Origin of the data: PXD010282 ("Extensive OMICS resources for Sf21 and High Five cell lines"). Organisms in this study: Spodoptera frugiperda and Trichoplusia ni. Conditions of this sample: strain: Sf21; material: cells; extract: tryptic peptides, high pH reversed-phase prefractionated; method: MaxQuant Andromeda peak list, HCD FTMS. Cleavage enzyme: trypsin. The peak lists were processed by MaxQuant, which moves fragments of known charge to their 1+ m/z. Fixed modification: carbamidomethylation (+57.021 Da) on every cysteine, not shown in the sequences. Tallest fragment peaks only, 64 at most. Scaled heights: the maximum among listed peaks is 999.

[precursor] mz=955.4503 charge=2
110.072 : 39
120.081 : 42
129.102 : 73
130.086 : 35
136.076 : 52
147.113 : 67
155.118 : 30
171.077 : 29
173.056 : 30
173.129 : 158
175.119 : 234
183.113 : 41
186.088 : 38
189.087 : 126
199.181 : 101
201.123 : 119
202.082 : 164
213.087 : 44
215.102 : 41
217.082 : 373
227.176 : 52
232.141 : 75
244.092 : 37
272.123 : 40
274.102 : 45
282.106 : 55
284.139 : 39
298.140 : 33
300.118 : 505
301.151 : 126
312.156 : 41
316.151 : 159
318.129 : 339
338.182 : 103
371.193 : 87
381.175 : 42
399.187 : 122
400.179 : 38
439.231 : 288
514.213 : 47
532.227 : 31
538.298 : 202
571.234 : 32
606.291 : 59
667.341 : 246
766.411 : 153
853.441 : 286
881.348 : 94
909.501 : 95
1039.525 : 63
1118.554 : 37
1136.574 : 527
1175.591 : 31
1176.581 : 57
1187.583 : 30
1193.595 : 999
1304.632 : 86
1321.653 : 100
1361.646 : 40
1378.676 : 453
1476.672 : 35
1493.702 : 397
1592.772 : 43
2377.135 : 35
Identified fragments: 175.119 is y1 +R, 338.182 is y2 +Y, 439.231 is y3 +T, 538.298 is y4 +V, 667.341 is y5 +E, 766.411 is y6 +V, 853.441 is y7 +S, 1039.525 is y8 +W, 1136.574 is y9 +P, 1193.595 is y10 +G, 1321.653 is y11 +Q, 1378.676 is y12 +G, 1493.702 is y13 +D, 1592.772 is y14 +V, 217.082 is b2 +SE, 318.129 is b3 +T, 532.227 is b5 +VD, 1118.554 is y9-H2O, 1175.591 is y10-H2O, 1304.632 is y11-NH3, 1361.646 is y12-NH3, 1476.672 is y13-NH3, 300.118 is b3-H2O, 399.187 is b4-H2O, 514.213 is b5-H2O, 571.234 is b6-H2O, 189.087 is a2, 173.056 is internal DG, 173.129 is internal TV-CO, 183.113 is internal TV-H2O, 186.088 is internal GQ, 201.123 is internal TV, 215.102 is internal VD, 272.123 is internal VDG, 284.139 is internal PW, 298.140 is internal TVD-H2O, 316.151 is internal TVD, 136.076 is imm. Y
Putative peptide: SETVDGQGPWSVEVTYR
Chance of being right: 99%
Molecular formula: C83H124N22O30 | Matched intensity: 81% | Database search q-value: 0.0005 | Measured neutral mass: 1908.886 Da